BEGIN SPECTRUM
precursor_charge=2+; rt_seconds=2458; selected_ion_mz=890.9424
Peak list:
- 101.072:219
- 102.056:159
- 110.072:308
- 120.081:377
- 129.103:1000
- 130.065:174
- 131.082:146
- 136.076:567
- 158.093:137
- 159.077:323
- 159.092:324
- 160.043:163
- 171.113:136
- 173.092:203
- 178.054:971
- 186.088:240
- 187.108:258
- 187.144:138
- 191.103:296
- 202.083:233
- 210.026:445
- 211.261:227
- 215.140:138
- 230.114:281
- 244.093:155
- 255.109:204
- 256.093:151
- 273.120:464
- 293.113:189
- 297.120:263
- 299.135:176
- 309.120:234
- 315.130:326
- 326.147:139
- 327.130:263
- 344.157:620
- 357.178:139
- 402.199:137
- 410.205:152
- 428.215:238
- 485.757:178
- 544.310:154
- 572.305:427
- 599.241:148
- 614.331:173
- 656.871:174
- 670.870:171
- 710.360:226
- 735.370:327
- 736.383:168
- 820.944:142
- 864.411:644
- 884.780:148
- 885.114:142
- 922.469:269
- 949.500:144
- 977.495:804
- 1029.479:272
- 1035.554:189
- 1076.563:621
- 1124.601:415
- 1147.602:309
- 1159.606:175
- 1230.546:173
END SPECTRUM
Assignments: 191.103 -> y2 | 402.199 -> b4 | 572.305 -> b6 | 735.370 -> b7 | 864.411 -> b8 | 977.495 -> b9 | 1076.563 -> b10 | 1147.602 -> b11 | 710.360 -> b14^2 | 173.092 -> y2-H2O | 230.114 -> y3-H2O | 344.157 -> y4-H2O | 1029.479 -> y11-NH3 | 544.310 -> a6 | 949.500 -> a9 | 244.093 -> internal DAG | 255.109 -> internal ASN-H2O | 273.120 -> internal ASN | 357.178 -> internal DAGL | 102.056 -> Imm-E | 136.076 -> Imm-Y
Top hit: KSDAGLYEIVASNANGTA, 99%
Precursor mass error: +3.6 ppm; Matched intensity: 40%

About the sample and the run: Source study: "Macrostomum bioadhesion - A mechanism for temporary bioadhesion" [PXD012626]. Organism(s): Macrostomum lignano. The sample: strain: DV1; material: tail tissue; extract: deglycosylated. Digestion of the proteins employed Lys-N. Acquired on Q Exactive with HCD.